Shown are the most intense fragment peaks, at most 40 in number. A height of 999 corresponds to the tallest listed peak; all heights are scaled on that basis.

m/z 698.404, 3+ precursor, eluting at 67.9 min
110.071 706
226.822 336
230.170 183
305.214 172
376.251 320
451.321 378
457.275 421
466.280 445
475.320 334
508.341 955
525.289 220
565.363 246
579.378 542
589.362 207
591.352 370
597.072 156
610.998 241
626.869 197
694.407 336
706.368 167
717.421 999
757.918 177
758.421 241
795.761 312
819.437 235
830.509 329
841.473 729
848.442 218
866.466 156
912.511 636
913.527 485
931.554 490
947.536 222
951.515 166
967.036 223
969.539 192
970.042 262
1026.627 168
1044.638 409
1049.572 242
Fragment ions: b_5 717.421 | y_2 508.341 | y_5 841.473 | imm. H 110.071 | y_6 912.511 | y_3 579.378 | b_7 931.554 | b_8 1044.638 | y_1 451.321 | b_9 2+ 591.352 | y_4 694.407 | b_2 475.320 | b_6 830.509 | b_1 376.251 | y_7 1049.572 | b_12 2+ M+1 758.421 | y_7 2+ 525.289 | b_4 589.362 | b_10 2+ 626.869 | b_12 2+ 757.918 | cleaved tag 305.214 | b_8-H2O 1026.627
Possible peptides: {"[TMTpro]-AVGGQITLHAFDAGK[TMTpro]": 0.99}
Mods: a TMTpro tag on the N-terminus and a TMTpro tag on K15 | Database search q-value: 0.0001 | Observed mass: 2092.190 Da

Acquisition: Protease used: trypsin. Instrument for these spectra: Orbitrap Fusion Lumos.